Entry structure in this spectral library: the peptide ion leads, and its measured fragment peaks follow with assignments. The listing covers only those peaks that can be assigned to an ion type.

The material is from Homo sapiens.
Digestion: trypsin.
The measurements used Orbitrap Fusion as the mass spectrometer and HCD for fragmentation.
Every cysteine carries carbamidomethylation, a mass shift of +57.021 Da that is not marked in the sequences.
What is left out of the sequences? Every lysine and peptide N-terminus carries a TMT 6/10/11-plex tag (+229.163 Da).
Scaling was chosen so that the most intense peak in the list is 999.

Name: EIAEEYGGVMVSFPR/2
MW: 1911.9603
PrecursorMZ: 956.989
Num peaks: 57
120.081 114 immonium F
136.075 119 immonium Y
158.092 45 y1-NH3
175.119 165 y1
201.086 24 internal AE
203.121 31 internal VM-CO
221.091 21 internal YG
230.170 631 intact tag
231.115 31 internal VM
255.145 450 y2-NH3
259.092 28 internal EE
272.171 245 y2
278.113 24 internal YGG
288.138 26 internal GVM
300.137 33 internal MVS-H2O
318.148 32 internal MVS
330.131 26 internal AEE
331.217 441 a1
345.157 32 internal GGVM
359.212 999 b1
402.213 82 y3-NH3
419.238 103 y3
444.300 184 a2
472.296 391 b2
506.274 108 y4
515.340 39 a3
543.333 307 b3
605.339 55 y5
644.383 93 a4
672.376 288 b4
736.374 59 y6
773.426 95 a5
801.419 400 b5
835.446 22 y7
892.468 67 y8
936.480 51 a6
947.988 94 p-H2O²⁺
948.477 72 p-NH3²⁺
949.495 190 y9
964.484 133 b6
1021.502 142 b7
1060.516 26 b8-H2O
1078.523 435 b8
1112.553 260 y10
1149.599 55 a9
1177.589 283 b9
1223.575 27 y11-H2O
1241.593 210 y11
1308.630 138 b10
1370.636 196 y12
1407.703 48 b11
1423.663 24 y13-H2O
1441.675 389 y13
1476.724 27 b12-H2O
1477.730 31 b12-H2O isotope
1554.757 290 y14
1738.842 96 b14
Chance of being right: 0.99